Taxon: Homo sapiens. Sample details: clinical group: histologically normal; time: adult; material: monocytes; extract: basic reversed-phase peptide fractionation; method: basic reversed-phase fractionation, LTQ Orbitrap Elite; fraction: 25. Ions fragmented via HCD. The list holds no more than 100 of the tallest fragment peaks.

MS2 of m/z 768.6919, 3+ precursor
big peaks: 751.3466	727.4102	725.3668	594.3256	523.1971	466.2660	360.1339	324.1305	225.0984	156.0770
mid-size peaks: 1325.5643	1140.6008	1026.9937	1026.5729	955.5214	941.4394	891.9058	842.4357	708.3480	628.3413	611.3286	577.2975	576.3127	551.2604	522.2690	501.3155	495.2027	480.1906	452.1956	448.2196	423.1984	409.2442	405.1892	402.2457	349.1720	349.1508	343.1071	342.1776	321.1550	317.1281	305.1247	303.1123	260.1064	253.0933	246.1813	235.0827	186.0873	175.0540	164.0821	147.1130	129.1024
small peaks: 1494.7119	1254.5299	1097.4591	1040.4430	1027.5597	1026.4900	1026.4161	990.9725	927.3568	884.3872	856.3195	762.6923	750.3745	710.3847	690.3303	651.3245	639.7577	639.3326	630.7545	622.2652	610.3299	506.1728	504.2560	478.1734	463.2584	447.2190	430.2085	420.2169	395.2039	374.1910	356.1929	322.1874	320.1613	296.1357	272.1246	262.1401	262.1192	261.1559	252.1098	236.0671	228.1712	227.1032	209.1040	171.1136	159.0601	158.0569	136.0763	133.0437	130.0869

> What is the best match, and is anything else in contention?
N[Deamidated]HAVVC[Carbamidomethyl]QGC[Carbamidomethyl]HNAIDPEVQRV
Reliability: almost certain

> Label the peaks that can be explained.
402.2457 y3 | 501.3155 y4 | 727.4102 y6 | 842.4357 y7 | 955.5214 y8 | 1140.6008 y10 | 639.3326 y11^2 | 1494.7119 y13 | 891.9058 y15^2 | 941.4394 y16^2 | 990.9725 y17^2 | 1026.4900 y18^2 | 253.0933 b2 | 324.1305 b3 | 423.1984 b4 | 522.2690 b5 | 639.7577 b11^2 | 710.3847 y6-NH3 | 235.0827 b2-H2O | 236.0671 b2-NH3 | 405.1892 b4-H2O | 504.2560 b5-H2O | 630.7545 b11-H2O^2 | 225.0984 a2 | 296.1357 a3 | 395.2039 a4 | 762.6923 p-H2O^3 | 430.2085 AVVC[Carbamidomethyl] internal | 610.3299 PEVQR internal | 133.0437 imm. C(cam) | 1026.9937 y18^2 M+1

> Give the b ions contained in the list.
b2, b3, b4, b5 and b11.

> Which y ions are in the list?
y3, y4, y6, y7, y8, y10, y11, y13, y15, y16, y17 and y18.

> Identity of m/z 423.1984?
m/z 423.1984 represents b4, namely the first 4 residues (NHAV), charge 1+.